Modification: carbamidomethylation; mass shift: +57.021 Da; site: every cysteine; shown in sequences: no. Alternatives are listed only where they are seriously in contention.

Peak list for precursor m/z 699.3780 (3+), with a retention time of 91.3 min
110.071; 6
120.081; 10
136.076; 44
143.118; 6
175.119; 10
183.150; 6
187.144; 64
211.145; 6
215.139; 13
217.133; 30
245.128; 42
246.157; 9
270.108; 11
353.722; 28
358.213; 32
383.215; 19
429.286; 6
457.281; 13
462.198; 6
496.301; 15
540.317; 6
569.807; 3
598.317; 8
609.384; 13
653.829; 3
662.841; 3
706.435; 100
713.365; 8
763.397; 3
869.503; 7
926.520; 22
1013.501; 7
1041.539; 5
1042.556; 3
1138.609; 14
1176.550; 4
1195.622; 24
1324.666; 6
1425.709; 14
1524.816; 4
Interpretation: TLPFLVTEGPDGYPLIHAR (99%)
Mods: none | Mass error: +0.9 ppm | Bonds covered: 14 of 18 | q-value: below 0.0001 | From protein: Uncharacterized protein (A0A3Q7JW47) | Taxon: Solanum lycopersicum
Peak assignments:
y6 706.435
a2 187.144
Imm-Y 136.076
int PF 245.128
int LPF 358.213
int PF-CO 217.133
y6²⁺ 353.722
y11 1195.622
y8 926.520
y3 383.215
y4 496.301
y13 1425.709
y10 1138.609
int PFLV 457.281
b2 215.139
y5 609.384
int GPD 270.108
y1 175.119
Imm-F 120.081
y2 246.157
y11²⁺ 598.317
y13²⁺ 713.365
y7 869.503
y12 1324.666
int LP-CO 183.150
Imm-H 110.071
int LP 211.145
y9 1041.539
y10²⁺ 569.807
y12²⁺ 662.841
y12-H2O²⁺ 653.829

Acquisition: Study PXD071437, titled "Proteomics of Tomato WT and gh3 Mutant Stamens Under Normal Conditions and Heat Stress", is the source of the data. Sample origin: Solanum lycopersicum. Conditions of this sample: strain: Micro-Tom; material: stamens from 10 mm floral buds. Enzyme: trypsin. MS instrument: Q Exactive.